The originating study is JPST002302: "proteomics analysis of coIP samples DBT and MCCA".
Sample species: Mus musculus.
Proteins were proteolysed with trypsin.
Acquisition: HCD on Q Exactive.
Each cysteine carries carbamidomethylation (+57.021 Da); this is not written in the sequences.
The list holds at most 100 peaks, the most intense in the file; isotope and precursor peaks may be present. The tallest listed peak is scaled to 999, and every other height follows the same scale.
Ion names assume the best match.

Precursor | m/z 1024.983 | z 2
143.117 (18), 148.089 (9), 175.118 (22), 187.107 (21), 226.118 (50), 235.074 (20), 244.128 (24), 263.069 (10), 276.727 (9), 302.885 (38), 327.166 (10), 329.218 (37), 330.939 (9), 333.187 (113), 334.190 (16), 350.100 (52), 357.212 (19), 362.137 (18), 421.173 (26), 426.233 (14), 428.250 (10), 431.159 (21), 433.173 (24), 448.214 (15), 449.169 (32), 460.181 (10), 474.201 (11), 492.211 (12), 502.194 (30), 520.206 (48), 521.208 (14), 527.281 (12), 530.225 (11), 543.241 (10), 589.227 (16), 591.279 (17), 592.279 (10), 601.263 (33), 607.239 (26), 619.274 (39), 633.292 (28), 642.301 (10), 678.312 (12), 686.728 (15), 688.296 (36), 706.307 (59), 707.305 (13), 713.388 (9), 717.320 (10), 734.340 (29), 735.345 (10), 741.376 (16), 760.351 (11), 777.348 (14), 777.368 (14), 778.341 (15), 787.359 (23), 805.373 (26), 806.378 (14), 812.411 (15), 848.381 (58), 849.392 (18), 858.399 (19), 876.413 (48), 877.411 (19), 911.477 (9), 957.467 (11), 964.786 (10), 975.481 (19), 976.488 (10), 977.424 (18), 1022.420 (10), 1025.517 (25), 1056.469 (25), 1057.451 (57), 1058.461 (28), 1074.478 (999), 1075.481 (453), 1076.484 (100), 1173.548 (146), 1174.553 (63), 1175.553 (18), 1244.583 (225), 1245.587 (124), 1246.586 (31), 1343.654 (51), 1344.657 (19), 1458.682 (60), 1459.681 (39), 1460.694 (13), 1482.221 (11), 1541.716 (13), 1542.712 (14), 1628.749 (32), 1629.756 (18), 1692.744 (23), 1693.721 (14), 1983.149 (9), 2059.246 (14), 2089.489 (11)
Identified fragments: y1 at 175.118 | y3 at 333.187 | y4 at 448.214 | y6 at 633.292 | y7 at 734.340 | y8 at 848.381 | y9 at 977.424 | y10 at 1074.478 | y11 at 1173.548 | y12 at 1244.583 | y13 at 1343.654 | y14 at 1458.682 | y16 at 1692.744 | b2 at 187.107 | b3 at 244.128 | b4 at 357.212 | b6 at 591.279 | b7 at 706.307 | b8 at 805.373 | b9 at 876.413 | b10 at 975.481 | y7-NH3 at 717.320 | y10-H2O at 1056.469 | y10-NH3 at 1057.451 | y15-CH4SO at 1541.716 | y16-CH4SO at 1628.749 | b3-H2O at 226.118 | b5-H2O at 426.233 | b6-CH4SO at 527.281 | b7-H2O at 688.296 | b8-CH4SO at 741.376 | b8-H2O at 787.359 | b9-CH4SO at 812.411 | b9-H2O at 858.399 | b10-CH4SO at 911.477 | b10-H2O at 957.467 | a4 at 329.218 | a7 at 678.312 | int SM[Oxidation] at 235.074 | int M[Oxidation]D at 263.069 | int SM[Oxidation]D at 350.100 | int M[Oxidation]DV at 362.137 | int M[Oxidation]DVA at 433.173 | int SM[Oxidation]DV at 449.169 | y3 isotope at 334.190 | b6 isotope at 592.279 | b7 isotope at 707.305 | y7 isotope at 735.345 | b8 isotope at 806.378 | b9 isotope at 877.411 | b10 isotope at 976.488 | y10-NH3 isotope at 1058.461 | y10 isotope at 1075.481 | y10 2nd isotope at 1076.484 | y11 isotope at 1174.553 | y11 2nd isotope at 1175.553 | y12 isotope at 1245.587 | y12 2nd isotope at 1246.586 | y13 isotope at 1344.657 | y14 isotope at 1459.681 | y14 2nd isotope at 1460.694 | y15-CH4SO isotope at 1542.712 | y16-CH4SO isotope at 1629.756
Rank 1: VSGISM[Oxidation]DVAVPENTGQDSAR
P(correct): 99%
Not ruled out: none
Modified residues: oxidation on M6
Elemental formula: C82H137N25O34S
Calculated mass: 2047.9480 Da
Explained intensity: 85%
Backbone bonds with an ion: 15 of 19
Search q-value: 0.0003
Protein match: Basement membrane-specific heparan sulfate proteoglycan core protein (Hspg2, E9PZ16)
Protein's organism: Mus musculus
Measured neutral mass: 2047.951 Da
Residues the ladder does not order: V1-S2, S5-M6, G15-Q16, S18-A19